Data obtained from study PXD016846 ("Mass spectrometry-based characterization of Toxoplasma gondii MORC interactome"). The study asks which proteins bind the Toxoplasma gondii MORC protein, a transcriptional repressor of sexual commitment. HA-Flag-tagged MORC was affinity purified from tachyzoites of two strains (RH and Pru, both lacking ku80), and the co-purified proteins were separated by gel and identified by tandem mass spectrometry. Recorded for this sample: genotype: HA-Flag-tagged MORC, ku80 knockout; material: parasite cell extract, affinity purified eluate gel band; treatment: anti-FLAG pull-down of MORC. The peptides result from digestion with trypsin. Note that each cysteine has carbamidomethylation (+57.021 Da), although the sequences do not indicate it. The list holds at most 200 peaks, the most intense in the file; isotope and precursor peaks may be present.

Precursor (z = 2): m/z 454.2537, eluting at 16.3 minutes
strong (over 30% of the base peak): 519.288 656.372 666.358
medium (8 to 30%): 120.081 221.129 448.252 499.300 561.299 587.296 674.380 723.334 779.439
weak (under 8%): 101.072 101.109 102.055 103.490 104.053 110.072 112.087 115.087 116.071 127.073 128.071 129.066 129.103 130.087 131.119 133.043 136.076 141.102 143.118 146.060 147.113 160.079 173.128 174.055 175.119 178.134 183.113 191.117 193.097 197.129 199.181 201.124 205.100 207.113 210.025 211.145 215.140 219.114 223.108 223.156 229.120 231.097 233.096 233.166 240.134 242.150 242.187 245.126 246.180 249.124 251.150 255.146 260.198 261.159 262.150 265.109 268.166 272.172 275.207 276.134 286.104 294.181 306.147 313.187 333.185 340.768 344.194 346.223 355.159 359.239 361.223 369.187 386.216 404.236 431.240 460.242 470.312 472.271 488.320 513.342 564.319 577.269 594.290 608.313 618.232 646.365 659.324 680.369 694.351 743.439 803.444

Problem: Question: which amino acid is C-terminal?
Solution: Arginine (R)

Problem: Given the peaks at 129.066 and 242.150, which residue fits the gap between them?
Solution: Subtraction gives 113.084, which matches the residue mass of leucine or isoleucine (L/I) (113.084).

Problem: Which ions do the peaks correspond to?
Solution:
666.358  y6+
519.288  y5+
448.252  y4+
779.439  y7+
120.081  imm. F
175.119  y1+
242.150  b3+
233.166  int LF-CO
261.159  int LF
245.126  y2-NH3+
344.194  y3-NH3+
361.223  y3+
101.072  a2+
306.147  int FAS
129.066  b2+
262.150  y2+
219.114  int FA
191.117  int FA-CO
112.087  imm. R-NH3

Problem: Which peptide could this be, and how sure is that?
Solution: GALFASVSR
P(correct): 90%
Could also be: none close

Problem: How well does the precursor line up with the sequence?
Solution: Calc. m/z 454.2534, error +0.6 ppm.

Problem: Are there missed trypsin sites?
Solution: No.

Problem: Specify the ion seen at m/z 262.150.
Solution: The ion y2+ accounts for m/z 262.150: the last 2 residues (SR), charge 1+.

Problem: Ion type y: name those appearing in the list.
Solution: y1, y2, y3, y4, y5, y6 and y7.